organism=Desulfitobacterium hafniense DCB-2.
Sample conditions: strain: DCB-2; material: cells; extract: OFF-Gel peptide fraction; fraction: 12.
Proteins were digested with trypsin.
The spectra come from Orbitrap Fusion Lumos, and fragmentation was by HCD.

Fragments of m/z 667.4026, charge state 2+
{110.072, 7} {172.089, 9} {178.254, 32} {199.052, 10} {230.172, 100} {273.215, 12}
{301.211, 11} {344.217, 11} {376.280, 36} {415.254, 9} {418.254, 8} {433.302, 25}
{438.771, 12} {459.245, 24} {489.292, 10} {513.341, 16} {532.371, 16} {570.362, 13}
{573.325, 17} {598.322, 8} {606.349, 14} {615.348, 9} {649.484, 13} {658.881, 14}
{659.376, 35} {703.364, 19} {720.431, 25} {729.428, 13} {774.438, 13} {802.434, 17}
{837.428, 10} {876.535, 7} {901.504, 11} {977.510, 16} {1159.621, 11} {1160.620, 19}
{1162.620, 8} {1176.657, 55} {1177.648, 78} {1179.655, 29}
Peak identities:
230.172 cleaved tag
273.215 a1
301.211 b1
376.280 y1
415.254 b2
433.302 y2
532.371 y3
703.364 b6
774.438 a7
802.434 b7
901.504 b8
ID: (tmt)-ANSSGGVVGK(tmt)
ID confidence: 99%
Chemical formula: C51[13C]8H102N14[15N]2O18
Calculated mass: 1332.7767 Da
Precursor mass error: +10.4 ppm
Cleavages seen: 6 of 9
Peptide ends: one end was not made by the enzyme
Order not fixed by the main ion series: S3-G6